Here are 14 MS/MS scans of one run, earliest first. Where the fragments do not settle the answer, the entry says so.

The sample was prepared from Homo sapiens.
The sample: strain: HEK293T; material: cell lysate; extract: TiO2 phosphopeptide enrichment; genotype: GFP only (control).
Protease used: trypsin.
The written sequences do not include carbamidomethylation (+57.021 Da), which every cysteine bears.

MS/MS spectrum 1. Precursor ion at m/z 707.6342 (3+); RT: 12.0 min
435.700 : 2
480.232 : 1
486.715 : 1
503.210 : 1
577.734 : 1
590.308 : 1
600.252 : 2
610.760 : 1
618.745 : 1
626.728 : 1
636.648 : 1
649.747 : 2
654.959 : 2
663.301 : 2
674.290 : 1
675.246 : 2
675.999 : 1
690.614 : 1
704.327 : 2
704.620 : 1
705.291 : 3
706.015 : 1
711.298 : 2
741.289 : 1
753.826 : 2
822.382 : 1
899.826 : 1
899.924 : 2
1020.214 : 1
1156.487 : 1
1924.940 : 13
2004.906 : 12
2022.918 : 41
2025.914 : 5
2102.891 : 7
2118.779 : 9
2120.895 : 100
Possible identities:
* VRPSSDLNNS[Phospho]TGQS[Phospho]PHHK (35%)
* VRPSSDLNNST[Phospho]GQS[Phospho]PHHK (15%)
* something unlisted (50%)
Too few site-determining ions to place the modification firmly.
Ion assignments under the best match: y10^2 at 626.728 | y10-98^2 at 577.734 | y11-17^2 at 675.246 | parent at 2120.895

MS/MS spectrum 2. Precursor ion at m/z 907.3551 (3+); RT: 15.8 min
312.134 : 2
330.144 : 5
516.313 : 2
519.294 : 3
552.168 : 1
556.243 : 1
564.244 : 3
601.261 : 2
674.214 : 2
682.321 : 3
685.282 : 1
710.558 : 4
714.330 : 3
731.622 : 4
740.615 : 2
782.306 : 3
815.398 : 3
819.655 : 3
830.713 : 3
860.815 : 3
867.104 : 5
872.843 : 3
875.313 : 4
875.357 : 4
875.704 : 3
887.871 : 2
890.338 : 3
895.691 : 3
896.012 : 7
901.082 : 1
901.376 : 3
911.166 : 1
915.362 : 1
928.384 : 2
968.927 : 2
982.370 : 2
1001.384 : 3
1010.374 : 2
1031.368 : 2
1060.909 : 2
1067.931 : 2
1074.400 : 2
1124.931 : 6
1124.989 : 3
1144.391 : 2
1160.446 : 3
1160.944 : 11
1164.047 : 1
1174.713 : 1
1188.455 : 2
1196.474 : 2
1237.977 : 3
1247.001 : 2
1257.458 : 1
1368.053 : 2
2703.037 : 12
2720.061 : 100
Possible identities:
* NNTAAETEDDES[Phospho]DGEDRGGGTSGSLR (45%)
* NNTAAET[Phospho]EDDESDGEDRGGGTSGSLR (10%)
* NNTAAETEDDESDGEDRGGGT[Phospho]SGSLR (5%)
* something unlisted (40%)
Too few site-determining ions to place the modification firmly.
Ion assignments under the best match: y5 at 519.294 | y14^2 at 682.321 | y21^2 at 1124.931 | y22^2 at 1160.446 | b3 at 330.144 | b6 at 601.261 | y19-17^2 at 1001.384 | y24-17^2 at 1237.977 | b3-18 at 312.134 | b7-17 at 685.282 | b9-18 at 928.384 | parent-18^3 at 901.376 | parent at 2720.061

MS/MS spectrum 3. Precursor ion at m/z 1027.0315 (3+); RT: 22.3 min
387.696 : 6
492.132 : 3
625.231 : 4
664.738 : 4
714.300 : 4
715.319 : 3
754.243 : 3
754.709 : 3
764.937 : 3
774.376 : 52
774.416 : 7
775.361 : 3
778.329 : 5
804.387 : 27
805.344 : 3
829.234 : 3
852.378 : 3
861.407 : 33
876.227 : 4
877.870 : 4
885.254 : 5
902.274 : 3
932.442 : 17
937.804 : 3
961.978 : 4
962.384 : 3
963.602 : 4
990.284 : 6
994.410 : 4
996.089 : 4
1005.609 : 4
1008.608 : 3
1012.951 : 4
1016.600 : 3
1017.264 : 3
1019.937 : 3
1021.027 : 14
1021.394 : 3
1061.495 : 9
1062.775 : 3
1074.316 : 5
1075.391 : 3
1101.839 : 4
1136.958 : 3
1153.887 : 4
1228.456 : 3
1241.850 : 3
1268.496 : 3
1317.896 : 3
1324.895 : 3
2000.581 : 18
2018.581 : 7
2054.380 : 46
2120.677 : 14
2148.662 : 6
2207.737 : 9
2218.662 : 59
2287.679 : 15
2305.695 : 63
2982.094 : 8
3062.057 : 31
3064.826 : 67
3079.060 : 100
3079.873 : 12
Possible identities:
* HDYDDS[Phospho]SEEQS[Phospho]AEDSYEASPGSETQR (10%)
* HDYDDSS[Phospho]EEQS[Phospho]AEDSYEASPGSETQR (10%)
* HDYDDS[Phospho]SEEQSAEDS[Phospho]YEASPGSETQR (10%)
* HDYDDSS[Phospho]EEQSAEDS[Phospho]YEASPGSETQR (5%)
* something unlisted (65%)
Too few site-determining ions to place the modification firmly.
Ion assignments under the best match: y7 at 774.376 | y8 at 861.407 | y9 at 932.442 | y10 at 1061.495 | y14^2 at 778.329 | b16 at 2018.581 | b17^2 at 1074.316 | b18 at 2218.662 | b19 at 2305.695 | b14-17^2 at 876.227 | b16-18 at 2000.581 | b18-98 at 2120.677 | b19-98 at 2207.737 | b19-18 at 2287.679 | parent-18^3 at 1021.027 | parent at 3079.060

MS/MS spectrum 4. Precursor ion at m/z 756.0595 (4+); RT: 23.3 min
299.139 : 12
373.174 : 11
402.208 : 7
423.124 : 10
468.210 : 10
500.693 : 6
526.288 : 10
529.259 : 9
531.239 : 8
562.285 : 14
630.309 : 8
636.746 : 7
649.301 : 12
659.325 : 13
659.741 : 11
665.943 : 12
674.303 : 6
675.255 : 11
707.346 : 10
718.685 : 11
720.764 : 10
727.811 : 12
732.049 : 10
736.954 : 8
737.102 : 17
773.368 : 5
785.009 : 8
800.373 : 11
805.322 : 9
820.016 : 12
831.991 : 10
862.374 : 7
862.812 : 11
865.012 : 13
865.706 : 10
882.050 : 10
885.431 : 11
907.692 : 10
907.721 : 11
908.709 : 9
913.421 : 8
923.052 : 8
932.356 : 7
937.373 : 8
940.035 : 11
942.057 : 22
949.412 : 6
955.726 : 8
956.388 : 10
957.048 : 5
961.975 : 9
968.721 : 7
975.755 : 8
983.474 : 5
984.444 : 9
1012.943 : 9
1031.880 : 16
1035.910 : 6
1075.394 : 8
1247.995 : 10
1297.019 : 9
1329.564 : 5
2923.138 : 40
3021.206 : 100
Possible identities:
* VGGSEVTELSGSGHDSSYY[Phospho]DDRSDHER (55%)
* VGGSEVTELSGSGHDSSY[Phospho]YDDRSDHER (25%)
* something unlisted (20%)
Too few site-determining ions to place the modification firmly.
Ion assignments under the best match: y13^2 at 862.812 | y17^2 at 1031.880 | y18^2 at 1075.394 | y23^3 at 907.692 | b6 at 529.259 | b7 at 630.309 | b14^2 at 649.301 | parent at 3021.206

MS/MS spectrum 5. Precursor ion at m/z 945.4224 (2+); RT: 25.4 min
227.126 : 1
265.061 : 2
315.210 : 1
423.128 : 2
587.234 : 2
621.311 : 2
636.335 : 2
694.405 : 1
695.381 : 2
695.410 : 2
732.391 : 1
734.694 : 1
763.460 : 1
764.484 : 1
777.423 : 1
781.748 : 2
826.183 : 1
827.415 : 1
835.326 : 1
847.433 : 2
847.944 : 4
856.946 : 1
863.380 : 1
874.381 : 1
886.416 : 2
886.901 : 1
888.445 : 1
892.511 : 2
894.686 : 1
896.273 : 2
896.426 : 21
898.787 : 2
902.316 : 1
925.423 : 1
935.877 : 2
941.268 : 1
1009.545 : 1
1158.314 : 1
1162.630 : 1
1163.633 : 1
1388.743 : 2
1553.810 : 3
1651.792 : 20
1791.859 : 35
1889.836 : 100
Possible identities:
* AS[Phospho]PSPQPSS[Phospho]QPLQIHR (25%)
* AS[Phospho]PS[Phospho]PQPSSQPLQIHR (20%)
* AS[Phospho]PSPQPS[Phospho]SQPLQIHR (15%)
* something unlisted (40%)
Too few site-determining ions to place the modification firmly.
Ion assignments under the best match: y6 at 763.460 | y14 at 1651.792 | b4 at 423.128 | y14-98 at 1553.810 | y14-98^2 at 777.423 | parent-98^2 at 896.426 | parent at 1889.836

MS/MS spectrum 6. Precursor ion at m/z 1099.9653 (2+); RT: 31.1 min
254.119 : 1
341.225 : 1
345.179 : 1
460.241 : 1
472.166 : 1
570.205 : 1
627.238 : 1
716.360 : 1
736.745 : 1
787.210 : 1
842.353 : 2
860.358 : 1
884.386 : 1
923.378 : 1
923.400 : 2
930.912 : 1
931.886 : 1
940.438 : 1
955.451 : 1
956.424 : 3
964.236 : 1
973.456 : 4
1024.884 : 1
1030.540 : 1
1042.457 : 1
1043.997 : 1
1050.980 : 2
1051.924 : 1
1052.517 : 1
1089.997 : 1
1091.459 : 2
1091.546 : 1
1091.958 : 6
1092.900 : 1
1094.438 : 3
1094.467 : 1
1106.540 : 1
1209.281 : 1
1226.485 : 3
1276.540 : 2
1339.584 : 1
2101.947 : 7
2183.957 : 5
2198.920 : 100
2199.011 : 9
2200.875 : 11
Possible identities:
* QESSGEEIIMGDPAQS[Phospho]PESK (85%)
* something unlisted (15%)
Precursor error: +3.4 ppm; Matched intensity: 65%; Residues the ladder does not order: Q1-S4, G5-I8, M10-D12, P13-Q15, P17-K20
Ion assignments: y4 at 460.241 | y5 at 627.238 | y8 at 923.378 | y11 at 1226.485 | y12 at 1339.584 | y16^2 at 884.386 | b8 at 860.358 | b9 at 973.456 | b12 at 1276.540 | y3-18 at 345.179 | y9-98 at 940.438 | b5-17 at 472.166 | b8-18 at 842.353 | b9-18 at 955.451 | b9-17 at 956.424 | parent-98^2 at 1050.980 | parent-17^2 at 1091.459 | parent at 2198.920

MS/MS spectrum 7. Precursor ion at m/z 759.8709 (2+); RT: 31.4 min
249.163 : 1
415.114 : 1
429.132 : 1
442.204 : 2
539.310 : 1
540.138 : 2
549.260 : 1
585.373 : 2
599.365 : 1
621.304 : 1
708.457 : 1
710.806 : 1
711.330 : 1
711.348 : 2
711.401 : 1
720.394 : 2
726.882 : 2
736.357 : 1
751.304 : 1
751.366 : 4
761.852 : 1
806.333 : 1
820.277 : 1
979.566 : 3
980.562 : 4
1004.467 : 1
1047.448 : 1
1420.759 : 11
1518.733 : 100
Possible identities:
* RSES[Phospho]PPAELPSLR (75%)
* RS[Phospho]ESPPAELPSLR (15%)
Too few site-determining ions to place the modification firmly.
Ion assignments under the best match: y5 at 585.373 | y9 at 979.566 | b9 at 1047.448 | b4-98 at 442.204 | parent-17^2 at 751.366 | parent at 1518.733

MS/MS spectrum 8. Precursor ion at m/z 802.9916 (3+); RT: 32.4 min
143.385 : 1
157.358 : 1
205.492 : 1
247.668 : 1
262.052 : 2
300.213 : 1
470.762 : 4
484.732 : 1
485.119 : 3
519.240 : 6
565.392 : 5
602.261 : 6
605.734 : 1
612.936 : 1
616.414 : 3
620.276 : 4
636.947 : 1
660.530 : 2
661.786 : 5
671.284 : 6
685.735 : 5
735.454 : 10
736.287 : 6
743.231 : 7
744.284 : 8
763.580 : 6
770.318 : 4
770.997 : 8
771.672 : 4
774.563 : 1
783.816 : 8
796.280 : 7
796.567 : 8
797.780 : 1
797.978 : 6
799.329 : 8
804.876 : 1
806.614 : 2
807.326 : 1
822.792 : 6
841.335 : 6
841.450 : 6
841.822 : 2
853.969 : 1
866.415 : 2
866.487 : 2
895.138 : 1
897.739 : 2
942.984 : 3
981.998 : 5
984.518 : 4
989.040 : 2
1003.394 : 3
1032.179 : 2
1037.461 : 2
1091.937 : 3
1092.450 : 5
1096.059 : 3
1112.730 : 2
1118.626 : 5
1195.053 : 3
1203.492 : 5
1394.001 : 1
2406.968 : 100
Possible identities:
* SHDFYSHELSS[Phospho]PVDS[Phospho]PSSLR (60%)
* SHDFYSHELSS[Phospho]PVDSPSS[Phospho]LR (15%)
* SHDFYSHELSS[Phospho]PVDSPS[Phospho]SLR (15%)
Too few site-determining ions to place the modification firmly.
Ion assignments under the best match: y7 at 841.335 | y9 at 1037.461 | y9^2 at 519.240 | y18^2 at 1091.937 | b8 at 1003.394 | b10 at 1203.492 | b10^2 at 602.261 | b13^2 at 783.816 | parent at 2406.968

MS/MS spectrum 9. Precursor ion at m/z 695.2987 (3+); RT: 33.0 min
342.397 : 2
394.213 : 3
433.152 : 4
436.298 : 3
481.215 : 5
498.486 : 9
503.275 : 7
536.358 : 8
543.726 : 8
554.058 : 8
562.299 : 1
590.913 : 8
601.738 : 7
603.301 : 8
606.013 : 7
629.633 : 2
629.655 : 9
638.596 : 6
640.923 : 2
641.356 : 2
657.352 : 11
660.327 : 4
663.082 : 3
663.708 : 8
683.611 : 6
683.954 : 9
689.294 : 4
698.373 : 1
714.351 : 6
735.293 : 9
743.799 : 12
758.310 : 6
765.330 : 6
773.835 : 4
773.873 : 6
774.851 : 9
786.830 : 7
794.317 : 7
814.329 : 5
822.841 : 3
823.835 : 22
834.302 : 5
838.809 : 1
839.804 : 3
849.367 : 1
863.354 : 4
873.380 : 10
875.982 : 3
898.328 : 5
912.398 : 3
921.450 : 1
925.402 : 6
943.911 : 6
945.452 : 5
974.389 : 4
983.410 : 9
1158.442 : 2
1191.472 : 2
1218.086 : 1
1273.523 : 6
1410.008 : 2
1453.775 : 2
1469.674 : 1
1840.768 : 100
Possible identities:
* ENPVGTFHCSMS[Phospho]PGNLEK (80%)
* ENPVGTFHCS[Phospho]MSPGNLEK (10%)
Too few site-determining ions to place the modification firmly.
Ion assignments under the best match: y4 at 503.275 | y6 at 657.352 | y10^2 at 601.738 | y12^2 at 743.799 | y13^2 at 794.317 | y14^2 at 822.841 | y16 at 1840.768 | y12-17^2 at 735.293 | y14-98^2 at 773.835 | y14-17^2 at 814.329 | y15-18^2 at 863.354 | b15-17^2 at 839.804 | parent-18^3 at 689.294

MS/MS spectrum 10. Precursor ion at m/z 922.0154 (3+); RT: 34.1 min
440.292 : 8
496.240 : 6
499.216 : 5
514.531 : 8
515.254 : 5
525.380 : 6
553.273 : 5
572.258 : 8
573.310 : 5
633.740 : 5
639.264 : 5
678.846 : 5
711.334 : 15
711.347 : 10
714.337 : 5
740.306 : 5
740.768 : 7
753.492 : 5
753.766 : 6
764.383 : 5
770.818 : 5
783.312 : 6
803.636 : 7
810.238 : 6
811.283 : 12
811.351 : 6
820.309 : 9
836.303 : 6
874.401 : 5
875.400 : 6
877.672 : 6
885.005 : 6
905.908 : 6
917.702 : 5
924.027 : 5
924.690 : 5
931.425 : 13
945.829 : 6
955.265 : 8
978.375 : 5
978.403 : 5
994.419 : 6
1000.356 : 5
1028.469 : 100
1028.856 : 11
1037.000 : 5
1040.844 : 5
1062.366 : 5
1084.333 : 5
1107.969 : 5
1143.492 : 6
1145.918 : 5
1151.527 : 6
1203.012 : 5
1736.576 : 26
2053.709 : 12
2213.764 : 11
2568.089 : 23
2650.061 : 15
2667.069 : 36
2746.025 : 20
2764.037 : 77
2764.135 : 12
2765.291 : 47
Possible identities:
* NLEHLS[Phospho]S[Phospho]FSSDEDDPGYSQDAYK (25%)
* NLEHLS[Phospho]SFS[Phospho]SDEDDPGYSQDAYK (20%)
* NLEHLS[Phospho]SFSS[Phospho]DEDDPGYSQDAYK (20%)
* NLEHLSS[Phospho]FSS[Phospho]DEDDPGYSQDAYK (10%)
* something unlisted (25%)
Too few site-determining ions to place the modification firmly.
Ion assignments under the best match: y4 at 496.240 | y6 at 711.334 | y7 at 874.401 | y8 at 931.425 | y9 at 1028.469 | y10 at 1143.492 | y10^2 at 572.258 | b12^2 at 753.766 | b13^2 at 811.283 | b14 at 1736.576 | b16^2 at 945.829 | b17 at 2053.709 | b17-98^2 at 978.375 | b18-17^2 at 1062.366 | parent at 2764.037

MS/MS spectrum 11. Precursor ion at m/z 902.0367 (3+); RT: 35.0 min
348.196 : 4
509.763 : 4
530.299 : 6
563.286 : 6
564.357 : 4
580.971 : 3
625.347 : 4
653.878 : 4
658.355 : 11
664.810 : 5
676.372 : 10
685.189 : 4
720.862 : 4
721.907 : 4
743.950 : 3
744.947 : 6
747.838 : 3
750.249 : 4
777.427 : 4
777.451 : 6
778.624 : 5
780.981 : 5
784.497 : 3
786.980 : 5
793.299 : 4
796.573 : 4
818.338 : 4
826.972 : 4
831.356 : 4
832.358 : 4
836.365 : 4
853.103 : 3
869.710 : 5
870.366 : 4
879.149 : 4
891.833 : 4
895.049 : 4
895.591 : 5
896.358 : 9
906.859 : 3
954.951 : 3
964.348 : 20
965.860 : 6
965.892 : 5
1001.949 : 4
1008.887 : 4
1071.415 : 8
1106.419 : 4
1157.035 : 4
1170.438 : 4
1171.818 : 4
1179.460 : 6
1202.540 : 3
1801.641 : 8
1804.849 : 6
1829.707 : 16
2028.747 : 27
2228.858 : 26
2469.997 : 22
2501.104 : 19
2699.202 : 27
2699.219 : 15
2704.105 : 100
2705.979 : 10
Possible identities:
* AYLQSITPQGYS[Phospho]DSEERES[Phospho]MPR (25%)
* AYLQSITPQGYSDS[Phospho]EERES[Phospho]MPR (20%)
* AYLQSITPQGY[Phospho]SDSEERES[Phospho]MPR (15%)
* AYLQSITPQGYS[Phospho]DS[Phospho]EERESMPR (10%)
* something unlisted (30%)
Too few site-determining ions to place the modification firmly.
Ion assignments under the best match: y15^2 at 964.348 | y16 at 2028.747 | y17^2 at 1071.415 | y18 at 2228.858 | y20 at 2469.997 | b3 at 348.196 | b5 at 563.286 | b6 at 676.372 | b7 at 777.427 | y15-98 at 1829.707 | y16-98^2 at 965.892 | y18-17^2 at 1106.419 | y19-17^2 at 1170.438 | b6-18 at 658.355 | parent-17^3 at 896.358 | parent at 2704.105

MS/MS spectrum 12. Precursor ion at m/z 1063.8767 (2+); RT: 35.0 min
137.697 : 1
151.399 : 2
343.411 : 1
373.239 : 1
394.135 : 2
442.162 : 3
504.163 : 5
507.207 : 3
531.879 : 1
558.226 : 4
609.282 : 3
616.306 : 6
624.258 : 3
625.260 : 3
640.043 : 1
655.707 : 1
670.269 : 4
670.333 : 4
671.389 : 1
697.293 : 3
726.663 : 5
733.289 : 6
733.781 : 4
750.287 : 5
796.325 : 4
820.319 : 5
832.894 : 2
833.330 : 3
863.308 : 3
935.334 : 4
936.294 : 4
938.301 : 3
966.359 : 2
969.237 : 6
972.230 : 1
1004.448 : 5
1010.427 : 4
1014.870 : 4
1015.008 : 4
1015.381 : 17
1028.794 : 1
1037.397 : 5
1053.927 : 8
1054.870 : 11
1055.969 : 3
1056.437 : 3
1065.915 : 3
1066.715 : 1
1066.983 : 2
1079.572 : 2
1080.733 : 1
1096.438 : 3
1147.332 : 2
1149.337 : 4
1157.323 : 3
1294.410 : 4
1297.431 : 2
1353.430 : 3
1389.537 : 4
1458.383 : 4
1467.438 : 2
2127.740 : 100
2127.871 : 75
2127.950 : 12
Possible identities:
* YYDDIYFDS[Phospho]DSEDEDR (90%)
Precursor error: +3.5 ppm; Matched intensity: 9%; Residues the ladder does not order: Y1-D3, D4-I5, D8-D10, S11-R16
Ion assignments: y6 at 750.287 | y9 at 1147.332 | y10 at 1294.410 | b3 at 442.162 | b5 at 670.269 | b6 at 833.330 | parent-98^2 at 1014.870 | parent-18^2 at 1054.870

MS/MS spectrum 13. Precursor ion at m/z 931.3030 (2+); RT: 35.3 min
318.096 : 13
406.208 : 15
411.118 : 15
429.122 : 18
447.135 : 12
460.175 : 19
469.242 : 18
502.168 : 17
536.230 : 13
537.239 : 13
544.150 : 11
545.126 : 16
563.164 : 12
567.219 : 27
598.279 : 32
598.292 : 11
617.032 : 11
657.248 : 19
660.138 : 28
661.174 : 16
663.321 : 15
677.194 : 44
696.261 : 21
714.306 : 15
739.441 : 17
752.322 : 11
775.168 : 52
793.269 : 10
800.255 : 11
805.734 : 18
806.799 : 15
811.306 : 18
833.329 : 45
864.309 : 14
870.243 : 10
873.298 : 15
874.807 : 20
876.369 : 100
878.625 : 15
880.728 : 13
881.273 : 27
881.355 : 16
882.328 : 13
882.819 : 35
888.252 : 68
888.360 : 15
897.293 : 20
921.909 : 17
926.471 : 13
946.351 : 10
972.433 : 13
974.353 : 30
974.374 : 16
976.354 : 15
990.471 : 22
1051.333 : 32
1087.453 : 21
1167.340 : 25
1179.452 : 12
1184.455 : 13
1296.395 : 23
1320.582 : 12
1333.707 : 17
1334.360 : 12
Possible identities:
* TLS[Phospho]NAEDYLDDEDS[Phospho]D (80%)
* T[Phospho]LSNAEDYLDDEDS[Phospho]D (20%)
Too few site-determining ions to place the modification firmly.
Ion assignments under the best match: y5 at 660.138 | y6 at 775.168 | y7 at 888.252 | b5 at 567.219 | b6 at 696.261 | b8 at 974.353 | y3-98 at 318.096 | y4-98 at 447.135 | y6-98 at 677.194 | y7-18 at 870.243 | b5-98 at 469.242 | b6-98 at 598.279 | b8-98 at 876.369 | b10-18 at 1184.455 | a8 at 946.351

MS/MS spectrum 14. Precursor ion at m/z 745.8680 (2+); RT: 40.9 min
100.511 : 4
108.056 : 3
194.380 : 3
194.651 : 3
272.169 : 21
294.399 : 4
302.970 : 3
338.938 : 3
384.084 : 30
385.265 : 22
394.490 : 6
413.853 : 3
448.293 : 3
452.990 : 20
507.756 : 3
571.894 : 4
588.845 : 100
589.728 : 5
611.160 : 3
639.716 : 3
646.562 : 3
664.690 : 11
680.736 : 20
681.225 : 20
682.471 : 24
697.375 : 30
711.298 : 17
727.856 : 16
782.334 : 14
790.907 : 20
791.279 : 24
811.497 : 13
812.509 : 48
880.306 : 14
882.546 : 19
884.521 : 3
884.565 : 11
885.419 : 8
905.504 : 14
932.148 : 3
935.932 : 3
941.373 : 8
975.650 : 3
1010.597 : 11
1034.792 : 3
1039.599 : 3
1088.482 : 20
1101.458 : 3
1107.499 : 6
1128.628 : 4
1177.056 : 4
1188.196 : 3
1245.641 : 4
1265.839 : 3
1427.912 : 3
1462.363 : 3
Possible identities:
* SES[Phospho]PQAEALLLPR (90%)
* S[Phospho]ESPQAEALLLPR (10%)
Too few site-determining ions to place the modification firmly.
Precursor error: +2.5 ppm; Matched intensity: 42%; Residues the ladder does not order: S1-S3, P12-R13
Ion assignments under the best match: y2 at 272.169 | y6 at 682.471 | y7 at 811.497 | y8 at 882.546 | y9 at 1010.597 | b3 at 384.084 | b8 at 880.306 | y11-98^2 at 588.845 | b7-98 at 711.298 | b8-98 at 782.334 | b10-18 at 1088.482